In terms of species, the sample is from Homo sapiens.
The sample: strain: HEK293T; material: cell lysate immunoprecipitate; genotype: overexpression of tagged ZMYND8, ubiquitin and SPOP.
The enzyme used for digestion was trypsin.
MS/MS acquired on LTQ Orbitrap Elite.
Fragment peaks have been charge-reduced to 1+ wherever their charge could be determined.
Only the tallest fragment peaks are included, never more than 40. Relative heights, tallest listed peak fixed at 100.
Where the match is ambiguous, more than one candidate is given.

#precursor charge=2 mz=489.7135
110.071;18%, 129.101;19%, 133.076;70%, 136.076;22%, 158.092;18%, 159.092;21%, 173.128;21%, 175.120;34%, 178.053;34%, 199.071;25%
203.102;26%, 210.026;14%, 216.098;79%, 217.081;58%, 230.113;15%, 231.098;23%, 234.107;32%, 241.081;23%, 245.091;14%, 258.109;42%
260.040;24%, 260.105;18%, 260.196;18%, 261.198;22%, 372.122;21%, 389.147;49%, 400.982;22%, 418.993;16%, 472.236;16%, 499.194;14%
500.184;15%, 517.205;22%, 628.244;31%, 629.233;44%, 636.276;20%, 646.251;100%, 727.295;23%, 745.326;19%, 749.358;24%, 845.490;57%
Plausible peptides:
* QEMQEVQS (confident)
Mods: none
Molecular formula: C38H63N11O17S
Error: +0.0 ppm
Matched intensity: 51%
Bonds covered: 5 of 7
Source protein: Heterogeneous nuclear ribonucleoproteins A2/B1 (HNRNPA2B1, P22626)
Location: 191-198
Species: Homo sapiens
Termini: one end was not made by the enzyme
Annotated peaks:
110.071;18% ?, 129.101;19% ?, 133.076;70% ?, 136.076;22% ?, 158.092;18% ?, 159.092;21% ?, 173.128;21% ?, 175.120;34% ?, 178.053;34% ?, 199.071;25% ?
203.102;26% ?, 210.026;14% ?, 216.098;79% y2-H2O, 217.081;58% y2-NH3, 230.113;15% a2, 231.098;23% ?, 234.107;32% y2, 241.081;23% b2-NH3, 245.091;14% ?, 258.109;42% b2
260.040;24% ?, 260.105;18% internal-MQ, 260.196;18% ?, 261.198;22% ?, 372.122;21% b3-NH3, 389.147;49% b3, 400.982;22% ?, 418.993;16% ?, 472.236;16% ?, 499.194;14% b4-H2O
500.184;15% b4-NH3, 517.205;22% b4, 628.244;31% b5-H2O, 629.233;44% b5-NH3, 636.276;20% ?, 646.251;100% b5, 727.295;23% b6-H2O, 745.326;19% b6, 749.358;24% ?, 845.490;57% ?